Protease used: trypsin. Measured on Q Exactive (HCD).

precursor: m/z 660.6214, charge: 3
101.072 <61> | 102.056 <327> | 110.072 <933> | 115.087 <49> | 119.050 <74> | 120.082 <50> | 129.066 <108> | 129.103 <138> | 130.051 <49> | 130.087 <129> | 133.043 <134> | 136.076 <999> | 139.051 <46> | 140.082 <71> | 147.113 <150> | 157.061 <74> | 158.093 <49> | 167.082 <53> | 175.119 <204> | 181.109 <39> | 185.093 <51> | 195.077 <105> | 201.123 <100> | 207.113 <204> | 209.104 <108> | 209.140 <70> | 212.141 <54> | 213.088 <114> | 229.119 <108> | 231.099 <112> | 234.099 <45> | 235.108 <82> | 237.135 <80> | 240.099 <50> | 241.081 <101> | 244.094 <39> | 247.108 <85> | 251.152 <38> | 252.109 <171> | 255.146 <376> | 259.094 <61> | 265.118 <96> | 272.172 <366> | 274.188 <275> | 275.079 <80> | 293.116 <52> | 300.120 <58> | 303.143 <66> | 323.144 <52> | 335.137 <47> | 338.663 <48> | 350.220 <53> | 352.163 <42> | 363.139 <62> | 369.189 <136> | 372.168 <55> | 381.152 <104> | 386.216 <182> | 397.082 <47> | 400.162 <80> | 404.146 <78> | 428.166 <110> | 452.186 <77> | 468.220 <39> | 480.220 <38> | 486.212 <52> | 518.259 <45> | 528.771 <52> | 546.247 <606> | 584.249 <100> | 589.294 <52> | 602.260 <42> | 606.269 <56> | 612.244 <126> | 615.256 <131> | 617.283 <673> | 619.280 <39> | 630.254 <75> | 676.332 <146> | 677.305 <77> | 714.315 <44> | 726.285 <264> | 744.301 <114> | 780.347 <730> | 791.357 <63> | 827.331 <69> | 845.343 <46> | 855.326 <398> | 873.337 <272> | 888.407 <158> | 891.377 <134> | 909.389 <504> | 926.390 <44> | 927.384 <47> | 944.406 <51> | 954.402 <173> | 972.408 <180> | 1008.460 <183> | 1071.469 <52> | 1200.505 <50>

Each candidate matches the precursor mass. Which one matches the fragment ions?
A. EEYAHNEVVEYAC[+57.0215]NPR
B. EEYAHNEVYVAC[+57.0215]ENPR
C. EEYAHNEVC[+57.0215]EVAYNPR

Selected: A, EEYAHNEVVEYAC[+57.0215]NPR.

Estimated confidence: confident
Matched peaks: y1+ (175.12), y2+ (272.17), y3+ (386.22), y4+ (546.25), y5+ (617.28), y6+ (780.35), y7+ (909.39), y8+ (1008.46), b2+ (259.09), b5+ (630.25), b6+ (744.30), b7+ (873.34), b8+ (972.41), b9+ (1071.47), y1-NH3+ (158.09), y2-NH3+ (255.15), y3-NH3+ (369.19), y7-H2O+ (891.38), b2-H2O+ (241.08), b3-H2O+ (404.15), b5-H2O+ (612.24), b6-H2O+ (726.29), b7-H2O+ (855.33), b7-H2O++ (428.17), b8-H2O+ (954.40), a1+ (102.06), a2+ (231.10), a5+ (602.26), a7+ (845.34), internal-AH-CO (181.11), internal-EV-CO (201.12), internal-YA-CO (207.11), internal-AH (209.10), internal-EV (229.12), internal-YA (235.11), internal-NE (244.09), internal-HN (252.11), internal-EY-CO (265.12), internal-C[+57.0215]N (275.08), internal-EY (293.12), internal-AHN (323.14), internal-YAH (372.17), internal-HNE (381.15), internal-HNEV (480.22), internal-YAHN (486.21), imm. H (110.07), imm. C(cam) (133.04), imm. Y (136.08)